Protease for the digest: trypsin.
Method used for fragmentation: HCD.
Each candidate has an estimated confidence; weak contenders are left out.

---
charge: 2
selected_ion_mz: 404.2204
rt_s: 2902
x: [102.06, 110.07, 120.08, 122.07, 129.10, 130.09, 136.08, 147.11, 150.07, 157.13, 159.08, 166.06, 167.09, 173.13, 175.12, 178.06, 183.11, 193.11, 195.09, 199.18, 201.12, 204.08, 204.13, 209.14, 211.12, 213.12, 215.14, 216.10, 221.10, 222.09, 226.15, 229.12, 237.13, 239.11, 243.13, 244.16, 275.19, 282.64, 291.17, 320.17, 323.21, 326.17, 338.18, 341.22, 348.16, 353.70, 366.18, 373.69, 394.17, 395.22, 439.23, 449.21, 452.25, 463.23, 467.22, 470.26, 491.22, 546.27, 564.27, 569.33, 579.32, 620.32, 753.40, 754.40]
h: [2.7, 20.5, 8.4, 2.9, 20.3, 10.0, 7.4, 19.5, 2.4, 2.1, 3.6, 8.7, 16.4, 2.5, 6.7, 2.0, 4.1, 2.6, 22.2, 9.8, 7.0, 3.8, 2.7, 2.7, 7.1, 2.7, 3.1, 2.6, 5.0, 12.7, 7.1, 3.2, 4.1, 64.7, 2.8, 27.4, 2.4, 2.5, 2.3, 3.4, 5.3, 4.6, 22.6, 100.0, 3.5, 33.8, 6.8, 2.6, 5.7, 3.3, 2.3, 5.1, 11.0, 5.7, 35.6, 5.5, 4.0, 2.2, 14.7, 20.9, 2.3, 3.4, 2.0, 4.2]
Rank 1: THVEPPK [0.99]
PTMs: none | Calculated mass: 806.4287 Da | Error: -3.0 ppm | Matched intensity: 75% | Backbone bonds with an ion: 6 of 6 | Measured neutral mass: 806.426 Da | Residues whose order the peaks leave open: none
Peak labels:
341.22	y(3)
239.11	b(2)
467.22	b(4)
353.70	y(6) 2+
244.16	y(2)
338.18	b(3)
569.33	y(5)
110.07	immonium H
129.10	y(1)-H2O
147.11	y(1)
564.27	b(5)
452.25	y(4)-H2O
130.09	y(1)-NH3
211.12	a(2)
226.15	y(2)-H2O
201.12	VE-CO internal
366.18	HVE internal
463.23	HVEP internal
470.26	y(4)
323.21	y(3)-H2O
449.21	b(4)-H2O
221.10	b(2)-H2O
326.17	VEP internal
237.13	HV internal
348.16	HVE-H2O internal
320.17	b(3)-H2O
395.22	precursor-H2O 2+
229.12	VE internal
209.14	HV-CO internal
102.06	immonium E
282.64	b(5) 2+
439.23	a(4)
546.27	b(5)-H2O